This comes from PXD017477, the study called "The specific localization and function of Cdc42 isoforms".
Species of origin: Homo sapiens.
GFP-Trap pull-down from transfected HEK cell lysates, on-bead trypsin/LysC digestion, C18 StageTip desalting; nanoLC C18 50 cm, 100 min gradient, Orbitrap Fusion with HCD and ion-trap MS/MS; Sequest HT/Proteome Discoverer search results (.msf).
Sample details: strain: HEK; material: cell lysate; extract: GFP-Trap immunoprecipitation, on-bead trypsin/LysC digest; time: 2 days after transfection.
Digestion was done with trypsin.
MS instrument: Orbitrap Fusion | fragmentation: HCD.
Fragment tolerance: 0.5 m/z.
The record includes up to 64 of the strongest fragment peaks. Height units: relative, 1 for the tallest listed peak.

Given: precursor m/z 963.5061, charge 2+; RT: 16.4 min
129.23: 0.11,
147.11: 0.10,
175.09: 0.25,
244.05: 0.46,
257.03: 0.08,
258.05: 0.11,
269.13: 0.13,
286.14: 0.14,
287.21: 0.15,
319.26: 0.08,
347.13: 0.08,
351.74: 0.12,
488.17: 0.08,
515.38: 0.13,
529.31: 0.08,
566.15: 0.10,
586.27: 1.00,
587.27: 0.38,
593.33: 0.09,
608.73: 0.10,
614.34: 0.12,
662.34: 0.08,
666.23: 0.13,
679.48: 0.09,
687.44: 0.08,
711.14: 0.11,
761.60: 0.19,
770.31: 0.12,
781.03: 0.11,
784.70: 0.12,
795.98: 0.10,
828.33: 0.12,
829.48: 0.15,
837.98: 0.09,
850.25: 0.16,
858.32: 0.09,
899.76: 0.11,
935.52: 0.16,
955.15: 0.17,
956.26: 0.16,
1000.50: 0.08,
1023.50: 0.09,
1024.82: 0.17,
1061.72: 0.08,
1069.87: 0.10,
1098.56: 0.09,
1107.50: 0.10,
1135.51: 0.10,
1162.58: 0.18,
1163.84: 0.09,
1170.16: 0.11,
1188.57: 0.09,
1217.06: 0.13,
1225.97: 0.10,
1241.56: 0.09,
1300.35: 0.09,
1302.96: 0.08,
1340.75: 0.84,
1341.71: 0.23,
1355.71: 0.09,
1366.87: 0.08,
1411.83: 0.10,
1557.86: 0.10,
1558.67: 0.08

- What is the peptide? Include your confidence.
  1) VLREQLQTEQDAPAATR	0.99

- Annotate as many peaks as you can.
  175.09 → y1
347.13 → y3
515.38 → y5
586.27 → y6
587.27 → y6 13C
829.48 → y8
1340.75 → b11
1341.71 → b11 13C
1411.83 → b12
1557.86 → y14
1558.67 → y14 13C

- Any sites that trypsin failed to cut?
  1, on the C-terminal side of R3.

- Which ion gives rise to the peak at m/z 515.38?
  Ion y5 is the peak at m/z 515.38: the last 5 residues (PAATR), charge 1+.

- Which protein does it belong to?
  E3 ubiquitin-protein ligase RNF170 (RNF170, Q96K19), residues 62 to 78.

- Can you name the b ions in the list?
  b11 and b12.